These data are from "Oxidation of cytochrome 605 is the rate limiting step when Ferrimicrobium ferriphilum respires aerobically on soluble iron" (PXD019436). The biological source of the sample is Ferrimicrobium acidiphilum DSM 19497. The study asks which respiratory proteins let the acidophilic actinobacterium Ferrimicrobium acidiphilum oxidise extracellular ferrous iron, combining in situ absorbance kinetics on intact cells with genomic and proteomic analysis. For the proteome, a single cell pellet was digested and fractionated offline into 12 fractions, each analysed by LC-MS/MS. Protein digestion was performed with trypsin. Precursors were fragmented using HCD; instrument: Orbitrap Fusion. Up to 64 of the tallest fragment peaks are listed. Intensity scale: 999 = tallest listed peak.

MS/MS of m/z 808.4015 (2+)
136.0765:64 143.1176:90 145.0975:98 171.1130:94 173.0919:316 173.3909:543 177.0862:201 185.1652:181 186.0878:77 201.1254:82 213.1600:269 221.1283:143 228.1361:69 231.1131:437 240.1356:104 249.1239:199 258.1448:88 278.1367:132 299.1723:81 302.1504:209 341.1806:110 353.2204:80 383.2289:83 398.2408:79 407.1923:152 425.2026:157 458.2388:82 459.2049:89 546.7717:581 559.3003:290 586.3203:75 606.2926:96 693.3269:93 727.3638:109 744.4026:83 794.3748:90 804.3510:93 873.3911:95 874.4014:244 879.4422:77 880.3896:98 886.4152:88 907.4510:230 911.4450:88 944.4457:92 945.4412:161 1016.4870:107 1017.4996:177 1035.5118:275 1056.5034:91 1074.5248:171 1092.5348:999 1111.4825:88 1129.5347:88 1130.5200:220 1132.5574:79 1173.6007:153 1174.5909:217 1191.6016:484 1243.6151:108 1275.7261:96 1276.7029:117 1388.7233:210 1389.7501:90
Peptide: VLGQSTTGYQGVFTAS
Confidence: 0.99
Molecular formula: C71H110N18O25 | Monoisotopic mass: 1614.7890 Da | Intensity explained: 37% | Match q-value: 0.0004 | Neutral mass: 1614.788 Da | Peptide ends: one end was not made by the enzyme
Annotation:
136.0765 64 Y immonium
143.1176 90 none
145.0975 98 none
171.1130 94 none
173.0919 316 none
173.3909 543 none
177.0862 201 y2
185.1652 181 a2
186.0878 77 none
201.1254 82 none
213.1600 269 b2
221.1283 143 none
228.1361 69 none
231.1131 437 none
240.1356 104 none
249.1239 199 none
258.1448 88 none
278.1367 132 y3
299.1723 81 internal LGQ
302.1504 209 none
341.1806 110 none
353.2204 80 none
383.2289 83 none
398.2408 79 b4
407.1923 152 y4-H2O
425.2026 157 y4
458.2388 82 none
459.2049 89 none
546.7717 581 none
559.3003 290 none
586.3203 75 b6
606.2926 96 none
693.3269 93 none
727.3638 109 b8-NH3
744.4026 83 none
794.3748 90 none
804.3510 93 none
873.3911 95 none
874.4014 244 none
879.4422 77 none
880.3896 98 none
886.4152 88 none
907.4510 230 b9
911.4450 88 none
944.4457 92 none
945.4412 161 none
1016.4870 107 none
1017.4996 177 b10-H2O
1035.5118 275 b10
1056.5034 91 none
1074.5248 171 b11-H2O
1092.5348 999 b11
1111.4825 88 none
1129.5347 88 none
1130.5200 220 none
1132.5574 79 none
1173.6007 153 b12-H2O
1174.5909 217 none
1191.6016 484 b12
1243.6151 108 none
1275.7261 96 none
1276.7029 117 none
1388.7233 210 none
1389.7501 90 none